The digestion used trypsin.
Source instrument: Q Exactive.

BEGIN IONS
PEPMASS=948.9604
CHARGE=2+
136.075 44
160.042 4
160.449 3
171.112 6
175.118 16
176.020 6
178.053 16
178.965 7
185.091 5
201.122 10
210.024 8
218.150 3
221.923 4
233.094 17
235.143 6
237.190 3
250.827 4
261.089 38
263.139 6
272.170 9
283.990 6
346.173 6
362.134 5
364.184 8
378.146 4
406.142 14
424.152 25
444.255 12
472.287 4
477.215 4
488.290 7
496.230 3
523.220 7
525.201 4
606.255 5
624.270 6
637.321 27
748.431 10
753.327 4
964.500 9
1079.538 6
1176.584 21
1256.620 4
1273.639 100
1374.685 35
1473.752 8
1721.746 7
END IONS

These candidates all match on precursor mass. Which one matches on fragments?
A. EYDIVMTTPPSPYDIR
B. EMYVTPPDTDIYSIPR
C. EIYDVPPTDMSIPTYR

B, that is, EMYVTPPDTDIYSIPR. Totals of matched b and y ions: 1 for A, 15 for B and 1 for C.

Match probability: 99%
Annotation: 136.075 is imm Y | 175.118 is y1 | 201.122 is int VT | 233.094 is a2 | 235.143 is int YV-CO | 261.089 is b2 | 263.139 is int YV | 272.170 is y2 | 346.173 is int YVT-H2O | 364.184 is int YVT | 406.142 is b3-H2O | 424.152 is b3 | 472.287 is y4 | 523.220 is b4 | 606.255 is b5-H2O | 624.270 is b5 | 637.321 is y11^2 | 748.431 is y6 | 964.500 is y8 | 1079.538 is y9 | 1176.584 is y10 | 1256.620 is y11-NH3 | 1273.639 is y11 | 1374.685 is y12 | 1473.752 is y13